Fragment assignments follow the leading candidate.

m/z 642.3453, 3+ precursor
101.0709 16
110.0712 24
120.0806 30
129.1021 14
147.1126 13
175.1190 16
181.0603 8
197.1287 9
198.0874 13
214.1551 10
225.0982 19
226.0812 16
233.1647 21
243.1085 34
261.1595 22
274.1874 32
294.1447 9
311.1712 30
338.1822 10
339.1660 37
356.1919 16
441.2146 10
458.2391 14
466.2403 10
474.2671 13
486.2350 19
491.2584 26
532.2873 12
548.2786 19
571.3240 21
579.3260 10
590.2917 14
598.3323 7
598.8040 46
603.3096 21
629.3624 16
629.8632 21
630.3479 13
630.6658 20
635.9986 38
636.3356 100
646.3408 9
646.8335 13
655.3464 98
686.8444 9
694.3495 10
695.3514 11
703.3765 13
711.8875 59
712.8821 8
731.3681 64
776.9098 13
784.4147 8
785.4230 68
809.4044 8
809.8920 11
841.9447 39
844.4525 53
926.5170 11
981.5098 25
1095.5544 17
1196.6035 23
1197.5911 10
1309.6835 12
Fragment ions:
* 175.1190 = y1 +R
* 274.1874 = y2 +V
* 474.2671 = y4 +AE
* 603.3096 = y5 +E
* 731.3681 = y6 +Q
* 844.4525 = y7 +L
* 981.5098 = y8 +H
* 491.2584 = y8(2+)
* 1095.5544 = y9 +N
* 548.2786 = y9(2+)
* 1196.6035 = y10 +T
* 598.8040 = y10(2+)
* 1309.6835 = y11 +L
* 655.3464 = y11(2+)
* 711.8875 = y12(2+) +I
* 785.4230 = y13(2+) +F
* 243.1085 = b2 +QN
* 356.1919 = b3 +I
* 590.2917 = y10-NH3(2+)
* 646.3408 = y11-H2O(2+)
* 646.8335 = y11-NH3(2+)
* 703.3765 = y12-NH3(2+)
* 776.9098 = y13-NH3(2+)
* 225.0982 = b2-H2O
* 226.0812 = b2-NH3
* 338.1822 = b3-H2O
* 339.1660 = b3-NH3
* 486.2350 = b4-NH3
* 598.3323 = b5-H2O
* 926.5170 = b8-H2O
* 532.2873 = b9-H2O(2+)
* 101.0709 = a1
* 233.1647 = IF-CO internal
* 261.1595 = IF internal
* 466.2403 = LTNH internal
* 110.0712 = imm(H)
* 120.0806 = imm(F)
Match: QNIFILTNHLQEAEVR
Reliability: very high
Chemical formula: C85H137N25O26; Theoretical neutral mass: 1924.0167 Da; Mass error: -1.3 ppm; Bond coverage: 13 of 15; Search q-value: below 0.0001; Organism: Akkermansia muciniphila

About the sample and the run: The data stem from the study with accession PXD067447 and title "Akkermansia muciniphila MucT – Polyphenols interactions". The sample analysed here came from Akkermansia muciniphila ATCC BAA-835. Sample conditions: strain: MucT (ATCC BAA-835); material: cells; medium: basal medium; treatment: vehicle control; time: 21 h. Cleavage enzyme: trypsin. The measurements used Orbitrap Exploris 480 as the mass spectrometer and HCD for fragmentation.